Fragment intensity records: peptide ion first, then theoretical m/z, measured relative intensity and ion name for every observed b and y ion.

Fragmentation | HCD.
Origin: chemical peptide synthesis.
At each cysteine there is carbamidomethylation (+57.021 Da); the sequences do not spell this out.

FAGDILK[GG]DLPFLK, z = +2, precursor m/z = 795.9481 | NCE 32
147.113 | 25.0 "y1"
219.113 | 29.0 "b2"
260.197 | 25.0 "y2"
276.134 | 8.0 "b3"
391.161 | 49.0 "b4"
407.265 | 9.0 "y3"
487.787 | 4.0 "y7^2"
504.245 | 21.0 "b5"
504.318 | 100.0 "y4"
544.329 | 15.0 "y8^2"
600.871 | 12.0 "y9^2"
617.402 | 40.0 "y5"
658.385 | 5.0 "y10^2"
666.353 | 4.0 "b11^2"
686.895 | 20.0 "y11^2"
722.414 | 13.0 "y12^2"
732.429 | 56.0 "y6"
859.467 | 15.0 "b7"
974.567 | 73.0 "y7"
1087.651 | 99.0 "y8"
1200.735 | 24.0 "y9"
1315.762 | 8.0 "y10"
1331.699 | 8.0 "b11"
1372.783 | 28.0 "y11"
1443.821 | 4.0 "y12"
1444.783 | 5.0 "b12"

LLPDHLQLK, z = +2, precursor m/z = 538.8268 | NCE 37
147.113 | 25.0 "y1"
227.175 | 17.0 "b2"
260.197 | 19.0 "y2"
319.703 | 28.0 "y5^2"
377.216 | 15.0 "y6^2"
388.255 | 25.0 "y3"
425.743 | 100.0 "y7^2"
482.285 | 7.0 "y8^2"
501.340 | 34.0 "y4"
576.314 | 3.0 "b5"
638.398 | 58.0 "y5"
753.425 | 37.0 "y6"
817.457 | 2.0 "b7"
850.478 | 79.0 "y7"
963.562 | 1.0 "y8"

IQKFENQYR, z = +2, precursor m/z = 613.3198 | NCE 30
175.119 | 6.0 "y1"
242.150 | 36.0 "b2"
338.182 | 4.0 "y2"
370.245 | 2.0 "b3"
466.241 | 4.0 "y3"
492.749 | 57.0 "y7^2"
517.313 | 7.0 "b4"
556.778 | 16.0 "y8^2"
580.284 | 17.0 "y4"
646.356 | 2.0 "b5"
709.326 | 34.0 "y5"
856.395 | 94.0 "y6"
984.490 | 100.0 "y7"
1112.548 | 5.0 "y8"

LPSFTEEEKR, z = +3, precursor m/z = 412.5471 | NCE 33
152.111 | 2.1 "y2^2"
175.119 | 40.6 "y1"
211.144 | 10.4 "b2"
216.632 | 6.2 "y3^2"
281.153 | 2.1 "y4^2"
298.176 | 1.0 "b3"
303.214 | 47.9 "y2"
345.674 | 5.2 "y5^2"
396.198 | 43.8 "y6^2"
432.257 | 27.1 "y3"
469.733 | 37.5 "y7^2"
513.249 | 72.9 "y8^2"
561.299 | 47.9 "y4"
561.775 | 34.4 "y9^2"
690.342 | 51.0 "y5"
791.389 | 100.0 "y6"
938.458 | 31.2 "y7"
1025.490 | 44.8 "y8"

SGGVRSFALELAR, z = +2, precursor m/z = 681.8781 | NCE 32
145.061 | 3.0 "b2"
175.119 | 82.0 "y1"
202.082 | 16.0 "b3"
246.156 | 9.0 "y2"
301.151 | 8.0 "b4"
359.240 | 47.0 "y3"
438.240 | 4.0 "b9^2"
457.252 | 15.0 "b5"
488.283 | 12.0 "y4"
502.762 | 18.0 "b10^2"
531.806 | 2.0 "y9^2"
544.284 | 2.0 "b6"
559.304 | 5.0 "b11^2"
601.367 | 17.0 "y5"
609.851 | 3.0 "y11^2"
672.404 | 28.0 "y6"
691.352 | 4.0 "b7"
762.389 | 20.0 "b8"
819.472 | 25.0 "y7"
875.473 | 26.0 "b9"
906.504 | 64.0 "y8"
1004.516 | 100.0 "b10"
1117.600 | 28.0 "b11"
1188.637 | 41.0 "b12"

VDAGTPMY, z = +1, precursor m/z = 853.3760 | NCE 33
182.081 | 4.0 "y1"
215.103 | 9.0 "b2"
286.140 | 4.0 "b3"
313.122 | 33.0 "y2"
343.161 | 3.0 "b4"
410.174 | 100.0 "y3"
444.209 | 10.0 "b5"
511.222 | 5.0 "y4"

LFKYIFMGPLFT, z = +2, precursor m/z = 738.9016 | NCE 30
120.066 | 26.0 "y1"
261.160 | 37.0 "b2"
267.134 | 100.0 "y2"
389.255 | 16.0 "b3"
477.271 | 25.0 "y4"
500.770 | 8.0 "b8^2"
534.292 | 37.0 "y5"
549.296 | 16.0 "b9^2"
552.318 | 59.0 "b4"
665.402 | 35.0 "b5"
812.471 | 20.0 "b6"
943.511 | 25.0 "b7"
1000.532 | 69.0 "b8"
1097.585 | 18.0 "b9"
1210.669 | 36.0 "b10"
1216.643 | 14.0 "y10"

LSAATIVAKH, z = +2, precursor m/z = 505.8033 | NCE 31
156.077 | 100.0 "y1"
201.123 | 31.0 "b2"
272.160 | 10.0 "b3"
284.172 | 9.0 "y2"
334.708 | 7.0 "y6^2"
343.198 | 9.0 "b4"
355.209 | 11.0 "y3"
370.227 | 9.0 "y7^2"
405.745 | 28.0 "y8^2"
444.245 | 4.0 "b5"
449.261 | 38.0 "y9^2"
454.277 | 21.0 "y4"
567.361 | 17.0 "y5"
668.409 | 33.0 "y6"
739.446 | 22.0 "y7"
810.483 | 30.0 "y8"
897.515 | 22.0 "y9"

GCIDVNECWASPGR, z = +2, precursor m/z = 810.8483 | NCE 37
175.119 | 20.0 "y1"
218.059 | 100.0 "b2"
232.140 | 5.0 "y2"
329.193 | 74.0 "y3"
331.143 | 9.0 "b3"
416.225 | 52.0 "y4"
446.170 | 15.0 "b4"
487.262 | 31.0 "y5"
545.239 | 2.0 "b5"
673.342 | 25.0 "y6"
788.324 | 1.0 "b7"
833.372 | 43.0 "y7"
962.415 | 29.0 "y8"
1076.458 | 75.0 "y9"
1175.526 | 32.0 "y10"
1290.553 | 45.0 "y11"
1403.637 | 12.0 "y12"

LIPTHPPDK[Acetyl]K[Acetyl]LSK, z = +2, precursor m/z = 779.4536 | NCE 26
147.113 | 1.0 "y1"
227.175 | 4.0 "b2"
234.145 | 3.0 "y2"
498.790 | 4.0 "y8^2"
562.335 | 7.0 "b5"
567.319 | 9.0 "y9^2"
666.370 | 100.0 "y11^2"
687.440 | 2.0 "y5"
722.912 | 3.0 "y12^2"
899.520 | 3.0 "y7"
996.572 | 42.0 "y8"
1133.631 | 1.0 "y9"
1324.762 | 1.0 "b11"
1331.732 | 7.0 "y11"

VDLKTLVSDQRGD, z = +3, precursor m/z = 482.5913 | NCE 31
215.103 | 14.0 "b2"
295.630 | 2.0 "y5^2"
328.187 | 2.0 "b3"
339.146 | 7.0 "y6^2"
347.167 | 6.0 "y3"
456.282 | 3.0 "b4"
475.226 | 53.0 "y4"
557.329 | 7.0 "b5"
559.794 | 12.0 "y10^2"
590.253 | 25.0 "y5"
616.336 | 14.0 "y11^2"
670.413 | 30.0 "b6"
673.849 | 25.0 "y12^2"
677.285 | 100.0 "y6"
769.482 | 4.0 "b7"
776.353 | 16.0 "y7"
889.437 | 9.0 "y8"
990.485 | 16.0 "y9"